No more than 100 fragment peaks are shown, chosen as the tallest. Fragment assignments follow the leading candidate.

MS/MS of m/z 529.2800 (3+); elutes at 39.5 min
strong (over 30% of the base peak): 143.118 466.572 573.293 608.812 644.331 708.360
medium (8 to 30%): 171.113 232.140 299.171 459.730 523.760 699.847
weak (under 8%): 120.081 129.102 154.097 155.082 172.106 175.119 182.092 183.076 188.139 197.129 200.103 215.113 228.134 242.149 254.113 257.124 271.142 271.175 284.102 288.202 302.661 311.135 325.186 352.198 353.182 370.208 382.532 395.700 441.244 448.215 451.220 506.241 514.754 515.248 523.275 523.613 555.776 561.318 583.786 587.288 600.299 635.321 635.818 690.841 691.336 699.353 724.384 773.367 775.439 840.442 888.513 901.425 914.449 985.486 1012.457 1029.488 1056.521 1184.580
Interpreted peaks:
175.119: y1 +R
232.140: y2 +G
448.215: y4 +SE
302.661: y5^2+ +R
395.700: y6^2+ +W
459.730: y7^2+ +Q
523.760: y8^2+ +Q
573.293: y9^2+ +V
608.812: y10^2+ +A
644.331: y11^2+ +A
708.360: y12^2+ +Q
171.113: b2 +GL
299.171: b3 +Q
370.208: b4 +A
441.244: b5 +A
215.113: y2-NH3
587.288: y5-NH3
773.367: y6-NH3
901.425: y7-NH3
451.220: y7-NH3^2+
1029.488: y8-NH3
514.754: y8-H2O^2+
515.248: y8-NH3^2+
600.299: y10-NH3^2+
635.321: y11-H2O^2+
635.818: y11-NH3^2+
699.353: y12-H2O^2+
699.847: y12-NH3^2+
352.198: b4-H2O
353.182: b4-NH3
143.118: a2
271.175: a3
523.275: precursor-H2O^3+
172.106: QA-CO internal
200.103: QA internal
228.134: VQ internal
242.149: LQ internal
257.124: QQ internal
271.142: QAA internal
523.613: precursor-H2O^3+ M+1
ID: GLQAAVQQWRSEGR
Match confidence: 0.99
Close rivals: none
PTMs: none
Calculated mass: 1584.8121 Da
Matched intensity: 84%
Protein match: Nucleoside diphosphate-linked moiety X motif 6 (NUDT6, P53370)
Location: 77-90
Observed mass: 1584.818 Da

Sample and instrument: Organism: Homo sapiens. The protease here was trypsin. The fragments were produced by HCD.